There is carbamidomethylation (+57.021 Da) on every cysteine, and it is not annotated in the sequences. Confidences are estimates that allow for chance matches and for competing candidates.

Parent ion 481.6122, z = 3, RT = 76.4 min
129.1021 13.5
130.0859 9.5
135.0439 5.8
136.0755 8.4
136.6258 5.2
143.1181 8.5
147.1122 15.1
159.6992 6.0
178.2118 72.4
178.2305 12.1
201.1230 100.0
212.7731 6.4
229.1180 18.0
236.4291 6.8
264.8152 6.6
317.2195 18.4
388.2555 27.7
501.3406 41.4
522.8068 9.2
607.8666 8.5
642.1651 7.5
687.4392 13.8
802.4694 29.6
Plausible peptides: {"DLGLK(+114.04)DSVLAGLK": "99%"}
Modified residues: a diglycine remnant of ubiquitin on K5
Monoisotopic mass: 1441.8140 Da
Precursor mass error: +0.5 ppm
Explained intensity: 68%
Bond coverage: 8 of 12
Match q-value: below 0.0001
From protein: eEF1A lysine and N-terminal methyltransferase (METTL13, Q8N6R0)
Location: 619-631
Species: Homo sapiens
Observed mass: 1441.815 Da
Marked peaks: 129.1021 (y1-H2O); 130.0859 (y1-NH3); 147.1122 (y1); 201.1230 (a2); 229.1180 (b2); 317.2195 (y3); 388.2555 (y4); 501.3406 (y5); 522.8068 (y9++); 607.8666 (y11++); 687.4392 (y7); 802.4694 (y8)

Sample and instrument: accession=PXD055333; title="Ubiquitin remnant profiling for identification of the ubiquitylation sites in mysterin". The sample comes from Homo sapiens. Sample conditions: strain: HEK293T; material: cells; genotype: mysterin RING finger mutant (H4014N) overexpression; extract: K-ε-GG ubiquitin remnant peptide enrichment. Digestion protease: trypsin. Mass spectrometer: Orbitrap Fusion Lumos. Fragmentation method: HCD.